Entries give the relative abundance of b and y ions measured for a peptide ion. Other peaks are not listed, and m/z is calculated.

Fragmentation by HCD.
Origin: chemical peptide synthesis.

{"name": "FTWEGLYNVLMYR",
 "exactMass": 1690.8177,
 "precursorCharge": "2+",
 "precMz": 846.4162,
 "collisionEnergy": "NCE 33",
 "mz": [175.119, 249.123, 338.182, 469.223, 582.307, 795.418, 958.482, 1071.566, 1110.526, 1128.587, 1257.630, 1443.709],
 "I": [67, 15, 11, 18, 18, 28, 53, 15, 8, 100, 54, 20],
 "ion": ["y1", "b2", "y2", "y3", "y4", "y6", "y7", "y8", "b9", "y9", "y10", "y11"]}

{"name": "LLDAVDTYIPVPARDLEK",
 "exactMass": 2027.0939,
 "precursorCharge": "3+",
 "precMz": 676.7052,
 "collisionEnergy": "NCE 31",
 "mz": [147.113, 227.175, 276.155, 342.202, 389.239, 413.239, 414.732, 464.267, 512.308, 512.793, 569.335, 650.867, 660.367, 701.390, 731.405, 758.904, 808.438, 828.457, 843.957, 891.446, 901.470, 927.526, 941.501, 958.012, 1004.530, 1024.579, 1137.663, 1300.726, 1401.774, 1516.801, 1615.869, 1639.869],
 "I": [10, 35, 1, 25, 5, 8, 6, 1, 4, 11, 3, 1, 2, 10, 5, 12, 4, 31, 10, 1, 17, 2, 2, 3, 1, 100, 15, 3, 3, 1, 1, 1],
 "ion": ["y1", "b2", "y2", "b3", "y3", "b4", "y7^2", "y8^2", "b5", "y9^2", "y10^2", "y11^2", "y5", "y12^2", "y6", "y13^2", "y14^2", "y7", "y15^2", "b8", "y16^2", "y8", "b17^2", "y17^2", "b9", "y9", "y10", "y11", "y12", "y13", "y14", "b15"]}

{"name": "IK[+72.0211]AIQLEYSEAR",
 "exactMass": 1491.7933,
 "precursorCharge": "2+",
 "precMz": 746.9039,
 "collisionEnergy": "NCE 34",
 "mz": [175.119, 246.156, 314.207, 375.199, 385.245, 462.231, 498.329, 625.294, 626.387, 690.362, 739.471, 754.337, 867.421, 868.514, 995.479, 1108.563, 1179.600, 1379.717],
 "I": [9, 9, 42, 2, 47, 6, 4, 15, 2, 1, 1, 19, 29, 1, 43, 38, 100, 5],
 "ion": ["y1", "y2", "b2", "y3", "b3", "y4", "b4", "y5", "b5", "y11^2", "b6", "y6", "y7", "b7", "y8", "y9", "y10", "y11"]}

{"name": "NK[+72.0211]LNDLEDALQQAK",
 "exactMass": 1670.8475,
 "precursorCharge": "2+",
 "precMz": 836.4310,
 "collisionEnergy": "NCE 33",
 "mz": [147.113, 218.150, 315.166, 346.208, 428.250, 474.267, 542.293, 587.351, 657.320, 658.388, 770.404, 773.415, 902.458, 1014.474, 1015.542, 1130.569, 1244.612, 1357.696],
 "I": [10, 8, 100, 11, 27, 14, 2, 10, 6, 17, 1, 13, 17, 1, 15, 12, 31, 27],
 "ion": ["y1", "y2", "b2", "y3", "b3", "y4", "b4", "y5", "b5", "y6", "b6", "y7", "y8", "b8", "y9", "y10", "y11", "y12"]}

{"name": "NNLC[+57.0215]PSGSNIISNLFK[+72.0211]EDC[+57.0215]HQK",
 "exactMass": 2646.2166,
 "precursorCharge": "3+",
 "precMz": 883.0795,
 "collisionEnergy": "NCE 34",
 "mz": [147.113, 229.093, 275.171, 342.177, 412.230, 1057.473],
 "I": [14, 100, 4, 77, 9, 6],
 "ion": ["y1", "b2", "y2", "b3", "y3", "b10"]}

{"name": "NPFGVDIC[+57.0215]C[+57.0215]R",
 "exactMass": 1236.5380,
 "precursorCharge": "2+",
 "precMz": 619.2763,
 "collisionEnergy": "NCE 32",
 "mz": [175.119, 212.103, 335.150, 359.171, 411.683, 416.193, 495.180, 513.728, 515.261, 562.255, 608.264, 630.288, 723.291, 822.360, 879.381, 903.403, 1026.450, 1063.434, 1123.502],
 "I": [31, 18, 5, 16, 1, 14, 27, 2, 1, 15, 26, 1, 64, 13, 100, 1, 36, 1, 1],
 "ion": ["y1", "b2", "y2", "b3", "y6^2", "b4", "y3", "y8^2", "b5", "y9^2", "y4", "b6", "y5", "y6", "y7", "b8", "y8", "b9", "y9"]}

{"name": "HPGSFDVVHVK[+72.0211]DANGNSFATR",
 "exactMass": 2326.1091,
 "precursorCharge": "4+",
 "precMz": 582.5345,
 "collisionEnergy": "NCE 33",
 "mz": [175.119, 235.119, 247.640, 276.167, 291.156, 292.140, 347.204, 379.172, 420.206, 451.225, 464.230, 488.735, 494.272, 526.241, 538.270, 544.930, 581.304, 582.945, 638.328, 641.268, 679.333, 695.347, 695.841, 718.340, 731.360, 740.336, 752.369, 788.381, 794.397, 816.892, 839.405, 866.411, 873.913, 917.429, 976.464, 1075.532],
 "I": [25, 52, 4, 19, 2, 1, 100, 1, 1, 1, 1, 15, 50, 2, 6, 2, 49, 1, 10, 9, 2, 10, 26, 1, 17, 7, 9, 5, 3, 11, 18, 3, 2, 1, 6, 5],
 "ion": ["y1", "b2", "y4^2", "y2", "y5^2", "b3", "y3", "b4", "b8^2", "y12^3", "b12^3", "b9^2", "y4", "b5", "b10^2", "b15^3", "y5", "b16^3", "b11^2", "b6", "y18^3", "y6", "b12^2", "b20^3", "b13^2", "b7", "y7", "b14^2", "y14^2", "b15^2", "b8", "y8", "b16^2", "b17^2", "b9", "b10"]}

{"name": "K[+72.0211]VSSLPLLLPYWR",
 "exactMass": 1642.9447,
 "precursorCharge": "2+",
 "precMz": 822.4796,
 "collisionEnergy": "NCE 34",
 "mz": [175.119, 300.192, 387.224, 474.256, 621.314, 734.398, 847.482, 1057.619, 1170.703, 1257.735, 1344.767, 1443.836],
 "I": [22, 19, 13, 3, 27, 12, 7, 100, 7, 11, 45, 3],
 "ion": ["y1", "b2", "b3", "b4", "y4", "y5", "y6", "y8", "y9", "y10", "y11", "y12"]}

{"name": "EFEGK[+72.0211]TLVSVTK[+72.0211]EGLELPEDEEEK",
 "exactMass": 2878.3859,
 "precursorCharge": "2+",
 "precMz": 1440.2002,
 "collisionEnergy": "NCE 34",
 "mz": [147.113, 276.155, 277.118, 405.198, 406.161, 534.241, 649.268, 764.346, 859.404, 875.363, 976.499, 988.447, 1117.490, 1230.574, 1287.595, 1416.638, 1717.801, 1903.902],
 "I": [4, 6, 11, 5, 3, 11, 12, 6, 11, 100, 5, 27, 9, 4, 12, 6, 6, 6],
 "ion": ["y1", "y2", "b2", "y3", "b3", "y4", "y5", "b6", "y14^2", "y7", "b8", "y8", "y9", "y10", "y11", "y12", "y14", "y16"]}

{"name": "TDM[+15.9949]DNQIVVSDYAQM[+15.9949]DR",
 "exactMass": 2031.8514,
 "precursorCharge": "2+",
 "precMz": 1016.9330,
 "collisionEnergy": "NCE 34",
 "mz": [175.119, 217.082, 290.146, 364.117, 437.181, 479.144, 565.240, 593.187, 636.277, 721.246, 799.340, 834.330, 914.367, 933.398, 1001.399, 1100.468, 1199.536, 1312.620, 1440.679],
 "I": [89, 8, 12, 17, 13, 29, 16, 30, 14, 42, 45, 13, 24, 9, 99, 100, 100, 33, 7],
 "ion": ["y1", "b2", "y2", "b3", "y3", "b4", "y4", "b5", "y5", "b6", "y6", "b7", "y7", "b8", "y8", "y9", "y10", "y11", "y12"]}

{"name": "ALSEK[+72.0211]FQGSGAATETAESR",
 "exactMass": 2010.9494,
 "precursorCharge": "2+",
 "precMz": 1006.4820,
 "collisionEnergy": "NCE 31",
 "mz": [175.119, 185.128, 262.151, 272.160, 401.203, 462.231, 563.278, 601.319, 692.321, 748.388, 793.369, 864.406, 876.446, 935.443, 992.464, 1079.496, 1136.518, 1148.558, 1219.595, 1264.576, 1411.645],
 "I": [49, 19, 47, 32, 19, 43, 67, 57, 19, 9, 60, 35, 7, 15, 49, 56, 100, 10, 4, 52, 39],
 "ion": ["y1", "b2", "y2", "b3", "b4", "y4", "y5", "b5", "y6", "b6", "y7", "y8", "b7", "y9", "y10", "y11", "y12", "b11", "b12", "y13", "y14"]}

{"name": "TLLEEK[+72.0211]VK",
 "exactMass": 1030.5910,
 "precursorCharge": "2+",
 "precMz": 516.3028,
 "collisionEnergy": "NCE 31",
 "mz": [147.113, 215.139, 246.181, 328.223, 409.237, 443.250, 446.297, 457.266, 465.779, 575.340, 586.308, 704.383, 786.424, 817.467, 885.493, 930.551],
 "I": [8, 63, 4, 4, 7, 1, 11, 2, 1, 21, 1, 36, 1, 100, 1, 4],
 "ion": ["y1", "b2", "y2", "b3", "y6^2", "b7^2", "y3", "b4", "y7^2", "y4", "b5", "y5", "b6", "y6", "b7", "y7"]}